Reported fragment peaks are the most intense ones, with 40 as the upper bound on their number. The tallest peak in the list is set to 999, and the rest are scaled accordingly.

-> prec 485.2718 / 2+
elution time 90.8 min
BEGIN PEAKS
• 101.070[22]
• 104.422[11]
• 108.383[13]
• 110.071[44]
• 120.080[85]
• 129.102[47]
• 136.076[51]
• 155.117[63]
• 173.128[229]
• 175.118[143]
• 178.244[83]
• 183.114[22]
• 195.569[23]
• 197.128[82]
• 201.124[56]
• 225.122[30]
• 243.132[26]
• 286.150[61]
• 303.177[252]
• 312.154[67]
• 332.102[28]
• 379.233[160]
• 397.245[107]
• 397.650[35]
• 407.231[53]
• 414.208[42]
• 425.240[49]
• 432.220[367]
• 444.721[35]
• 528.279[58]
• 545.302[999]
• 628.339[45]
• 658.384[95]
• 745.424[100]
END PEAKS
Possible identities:
* [Gln->pyro-Glu]-QLSILEQR, very high
Theoretical neutral mass: 968.5291 Da | Intensity explained: 80% | Backbone bonds with an ion: 6 of 7 | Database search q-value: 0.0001 | Order not shown by the fragments: Q1-L2
Fragment assignments:
  101.070 imm. Q
  173.128 int(LS-CO)
  175.118 y1
  183.114 int(LS-H2O)
  197.128 a2
  201.124 int(LS)
  225.122 b2
  243.132 int(LE)
  286.150 y2-NH3
  303.177 y2
  312.154 b3
  397.245 a4
  407.231 b4-H2O
  414.208 y3-H2O
  425.240 b4
  432.220 y3
  528.279 y4-NH3
  545.302 y4
  658.384 y5
  745.424 y6

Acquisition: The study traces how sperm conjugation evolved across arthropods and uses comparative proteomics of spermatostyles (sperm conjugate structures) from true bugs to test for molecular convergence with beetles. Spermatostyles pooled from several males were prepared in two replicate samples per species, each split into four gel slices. The sample: organism: Cuerna striata; material: spermatostyles (pooled from several males); extract: SDS-PAGE gel slice, in-gel tryptic digest; fraction: gel slice 3. The digestion used trypsin. The spectra were recorded on Orbitrap Fusion Lumos.